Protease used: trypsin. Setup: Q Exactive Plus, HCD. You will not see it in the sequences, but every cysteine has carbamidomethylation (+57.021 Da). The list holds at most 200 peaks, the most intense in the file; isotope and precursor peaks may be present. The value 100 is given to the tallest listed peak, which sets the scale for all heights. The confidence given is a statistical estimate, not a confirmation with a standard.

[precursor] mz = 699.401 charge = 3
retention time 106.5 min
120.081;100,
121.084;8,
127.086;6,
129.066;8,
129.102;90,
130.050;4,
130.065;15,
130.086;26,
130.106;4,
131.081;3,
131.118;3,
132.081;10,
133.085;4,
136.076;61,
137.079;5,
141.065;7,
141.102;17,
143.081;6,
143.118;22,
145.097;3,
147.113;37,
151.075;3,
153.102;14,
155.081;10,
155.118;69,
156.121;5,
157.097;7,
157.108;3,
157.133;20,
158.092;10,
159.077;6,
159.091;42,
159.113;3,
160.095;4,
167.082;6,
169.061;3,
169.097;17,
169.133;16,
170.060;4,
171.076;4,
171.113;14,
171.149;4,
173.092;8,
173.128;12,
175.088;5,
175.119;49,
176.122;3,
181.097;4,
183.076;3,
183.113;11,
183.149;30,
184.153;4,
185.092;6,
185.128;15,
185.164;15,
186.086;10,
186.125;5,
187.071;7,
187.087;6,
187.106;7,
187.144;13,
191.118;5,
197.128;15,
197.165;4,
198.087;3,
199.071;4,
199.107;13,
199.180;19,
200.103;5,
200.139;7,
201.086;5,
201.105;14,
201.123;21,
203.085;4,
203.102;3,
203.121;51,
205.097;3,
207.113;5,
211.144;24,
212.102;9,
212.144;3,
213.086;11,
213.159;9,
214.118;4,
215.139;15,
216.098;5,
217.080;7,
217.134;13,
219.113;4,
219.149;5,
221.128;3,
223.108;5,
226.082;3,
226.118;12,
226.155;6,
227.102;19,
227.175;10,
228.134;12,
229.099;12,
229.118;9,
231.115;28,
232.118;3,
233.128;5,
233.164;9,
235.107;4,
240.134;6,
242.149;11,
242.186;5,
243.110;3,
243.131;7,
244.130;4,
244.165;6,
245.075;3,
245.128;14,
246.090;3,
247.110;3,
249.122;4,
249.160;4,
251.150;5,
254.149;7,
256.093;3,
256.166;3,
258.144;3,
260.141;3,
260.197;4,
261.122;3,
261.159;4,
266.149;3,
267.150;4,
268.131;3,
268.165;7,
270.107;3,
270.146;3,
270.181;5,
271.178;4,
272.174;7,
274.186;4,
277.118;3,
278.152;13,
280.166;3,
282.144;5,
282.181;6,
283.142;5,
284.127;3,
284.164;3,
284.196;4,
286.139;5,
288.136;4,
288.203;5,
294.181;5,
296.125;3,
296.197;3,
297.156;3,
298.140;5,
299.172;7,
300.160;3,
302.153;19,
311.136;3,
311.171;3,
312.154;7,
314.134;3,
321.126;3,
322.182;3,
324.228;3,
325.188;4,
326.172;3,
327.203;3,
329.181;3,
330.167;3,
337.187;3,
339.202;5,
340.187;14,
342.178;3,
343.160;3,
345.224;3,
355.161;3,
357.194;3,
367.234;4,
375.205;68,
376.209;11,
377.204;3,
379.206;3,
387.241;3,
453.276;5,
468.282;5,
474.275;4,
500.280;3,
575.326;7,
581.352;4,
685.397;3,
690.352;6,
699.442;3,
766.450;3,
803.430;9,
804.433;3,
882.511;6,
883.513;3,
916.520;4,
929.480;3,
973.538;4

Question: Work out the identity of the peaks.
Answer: 147.113: y1, 278.152: y2, 375.205: y3, 474.275: y4, 575.326: y5, 690.352: y6, 803.430: y7, 916.520: y8, 973.538: y9, 231.115: b2, 302.153: b3, 272.174: b5 2+, 882.511: b8, 129.102: y1-H2O, 130.086: y1-NH3, 260.141: y2-H2O, 261.122: y2-NH3, 357.194: y3-H2O, 203.121: a2, 232.118: b2 13C, 376.209: y3 13C, 804.433: y7 13C, 883.513: b8 13C

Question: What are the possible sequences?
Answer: VMAIKPEILQGIIDTVPMK
ID confidence: 99%

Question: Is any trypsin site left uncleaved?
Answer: No.

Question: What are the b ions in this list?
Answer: b2, b3, b5 and b8.

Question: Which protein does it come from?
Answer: 3-oxoacyl-[acyl-carrier-protein] reductase FabG (fabG_5, A0A080LSW6, Candidatus Accumulibacter), residues 192 to 210.

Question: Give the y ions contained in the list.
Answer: y1, y2, y3, y4, y5, y6, y7, y8 and y9.